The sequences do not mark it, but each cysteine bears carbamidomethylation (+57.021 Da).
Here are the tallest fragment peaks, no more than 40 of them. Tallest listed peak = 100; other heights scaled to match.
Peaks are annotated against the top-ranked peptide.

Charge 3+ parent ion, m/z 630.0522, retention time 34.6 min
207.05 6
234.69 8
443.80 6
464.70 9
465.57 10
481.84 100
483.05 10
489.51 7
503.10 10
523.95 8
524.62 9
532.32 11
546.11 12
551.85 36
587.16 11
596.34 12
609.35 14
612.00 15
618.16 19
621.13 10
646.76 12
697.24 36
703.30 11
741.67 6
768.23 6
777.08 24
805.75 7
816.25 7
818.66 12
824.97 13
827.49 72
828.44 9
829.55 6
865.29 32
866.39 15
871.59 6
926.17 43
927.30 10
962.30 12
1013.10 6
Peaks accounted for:
697.24 y6+
768.23 y7+ +A
865.29 y8+ +P
962.30 y9+ +P
481.84 y9++
532.32 y10++ +T
646.76 y12++ +TK
703.30 y13++ +I
777.08 y14++ +F
827.49 y15++ +T
234.69 b2+ +SF
824.97 b7+
926.17 b8+ +T
871.59 b16++
503.10 b9-H2O++
741.67 b14-H2O++
207.05 a2+
551.85 y15+++ or b10-H2O++
587.16 b11-H2O++ or y11-H2O++
596.34 y11++ or b11++
866.39 y8+ M+1
927.30 b8+ M+1
Putative peptide: SFTFITKTPPAPVLLKK, 99%
Formula: C92H150N20O22
Monoisotopic mass: 1887.1234 Da
Precursor error: +6.0 ppm
Protein match: Large ribosomal subunit protein uL11 (rplK, A0A2T5IJA7)
Precursor neutral mass: 1887.135 Da

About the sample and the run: The sample comes from Trichococcus patagoniensis. Protease for the digest: trypsin. The fragmentation method was CID, and the measurements were made on LTQ Orbitrap. The fragment scans are low resolution (about ±0.5 m/z).